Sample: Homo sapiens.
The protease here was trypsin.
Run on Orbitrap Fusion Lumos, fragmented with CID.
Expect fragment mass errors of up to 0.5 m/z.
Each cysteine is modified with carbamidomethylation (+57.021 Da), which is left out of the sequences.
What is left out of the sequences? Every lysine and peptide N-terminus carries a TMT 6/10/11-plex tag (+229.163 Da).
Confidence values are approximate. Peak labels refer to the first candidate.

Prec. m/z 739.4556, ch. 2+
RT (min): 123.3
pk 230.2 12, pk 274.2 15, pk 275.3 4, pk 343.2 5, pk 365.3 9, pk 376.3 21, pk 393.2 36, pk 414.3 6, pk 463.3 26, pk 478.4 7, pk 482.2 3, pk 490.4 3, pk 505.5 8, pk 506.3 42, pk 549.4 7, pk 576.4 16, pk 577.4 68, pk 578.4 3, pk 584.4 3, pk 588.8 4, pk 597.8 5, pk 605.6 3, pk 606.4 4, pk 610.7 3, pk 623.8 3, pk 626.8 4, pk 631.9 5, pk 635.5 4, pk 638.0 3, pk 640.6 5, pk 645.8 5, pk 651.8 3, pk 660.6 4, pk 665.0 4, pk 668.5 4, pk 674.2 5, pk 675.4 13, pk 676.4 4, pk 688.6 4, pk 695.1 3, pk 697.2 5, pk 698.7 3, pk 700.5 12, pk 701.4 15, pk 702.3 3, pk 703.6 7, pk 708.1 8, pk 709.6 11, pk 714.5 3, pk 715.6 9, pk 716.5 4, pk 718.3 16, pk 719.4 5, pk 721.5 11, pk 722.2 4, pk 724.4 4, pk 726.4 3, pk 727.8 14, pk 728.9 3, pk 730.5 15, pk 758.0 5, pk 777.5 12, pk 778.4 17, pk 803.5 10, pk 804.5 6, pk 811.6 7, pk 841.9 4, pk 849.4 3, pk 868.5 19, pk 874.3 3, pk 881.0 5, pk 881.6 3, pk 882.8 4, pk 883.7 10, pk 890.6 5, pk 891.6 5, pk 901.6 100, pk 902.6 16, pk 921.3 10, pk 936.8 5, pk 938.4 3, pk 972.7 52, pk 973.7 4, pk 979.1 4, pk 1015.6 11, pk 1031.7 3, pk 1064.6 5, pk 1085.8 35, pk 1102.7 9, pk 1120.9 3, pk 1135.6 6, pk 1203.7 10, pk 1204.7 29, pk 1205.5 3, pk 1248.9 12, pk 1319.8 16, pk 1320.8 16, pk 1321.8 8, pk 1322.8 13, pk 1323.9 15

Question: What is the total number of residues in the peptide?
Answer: Number of residues: 9.

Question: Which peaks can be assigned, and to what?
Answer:
376.3 y1 +K
463.3 y2 +S
576.4 y3 +L
675.4 y4 +V
901.6 y6 +PE
972.7 y7 +A
1085.8 y8 +I
393.2 b1 +Y
506.3 b2 +I
577.4 b3 +A
803.5 b5 +PE
902.6 b6 +V
1015.6 b7 +L
1102.7 b8 +S
883.7 y6-H2O
365.3 a1
478.4 a2
549.4 a3
730.5 precursor-H2O++
578.4 b3 M+1
676.4 y4 M+1
973.7 y7 M+1

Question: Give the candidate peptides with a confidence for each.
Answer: YIAPEVLSK
Estimated confidence: 0.99